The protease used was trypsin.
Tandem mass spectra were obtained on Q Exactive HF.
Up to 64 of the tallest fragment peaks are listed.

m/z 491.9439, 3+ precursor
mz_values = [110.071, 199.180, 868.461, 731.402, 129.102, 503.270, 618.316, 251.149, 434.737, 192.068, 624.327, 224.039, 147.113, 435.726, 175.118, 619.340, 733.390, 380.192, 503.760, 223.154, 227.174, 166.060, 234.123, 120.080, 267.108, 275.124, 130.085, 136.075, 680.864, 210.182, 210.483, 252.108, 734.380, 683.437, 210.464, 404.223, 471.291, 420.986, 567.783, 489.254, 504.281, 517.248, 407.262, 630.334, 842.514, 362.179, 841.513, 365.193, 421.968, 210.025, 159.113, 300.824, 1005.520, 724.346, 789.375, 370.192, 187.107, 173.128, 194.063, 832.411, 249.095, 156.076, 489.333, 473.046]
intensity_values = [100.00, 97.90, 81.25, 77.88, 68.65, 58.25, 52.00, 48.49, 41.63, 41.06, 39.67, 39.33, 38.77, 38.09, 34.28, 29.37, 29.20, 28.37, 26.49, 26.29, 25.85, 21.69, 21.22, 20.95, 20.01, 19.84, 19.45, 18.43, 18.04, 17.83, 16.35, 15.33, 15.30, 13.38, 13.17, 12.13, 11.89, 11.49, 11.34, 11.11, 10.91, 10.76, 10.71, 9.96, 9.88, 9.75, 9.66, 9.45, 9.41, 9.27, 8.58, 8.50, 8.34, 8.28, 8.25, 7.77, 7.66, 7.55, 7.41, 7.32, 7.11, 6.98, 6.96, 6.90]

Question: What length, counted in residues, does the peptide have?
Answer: Number of residues: 13.

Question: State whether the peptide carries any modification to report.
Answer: No modifications to list.

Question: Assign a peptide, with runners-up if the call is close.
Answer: IILEHHIDVTGAR
How sure: 99%

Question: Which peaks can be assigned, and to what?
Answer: imm H (110.07), y1 (175.12), a2 (199.18), b2 (227.17), int(EH-H2O) (249.10), int(EH) (267.11), int(HH) (275.12), int(LEH-H2O) (362.18), int(LEH) (380.19), y4 (404.22), y8^2 (434.74), int(LEHH) (517.25), y10^2 (567.78), y6 (618.32), y11^2 (624.33), y12^2 (680.86), y7 (731.40), y8 (868.46), y9 (1005.52)
Further peaks fit a co-eluting peptide: LHNPDFLK, charge 2, m/z 492.27; its peaks: y1 (147.11), b2 (251.15), b3 (365.19), y3 (407.26), y5 (619.34), y6 (733.39)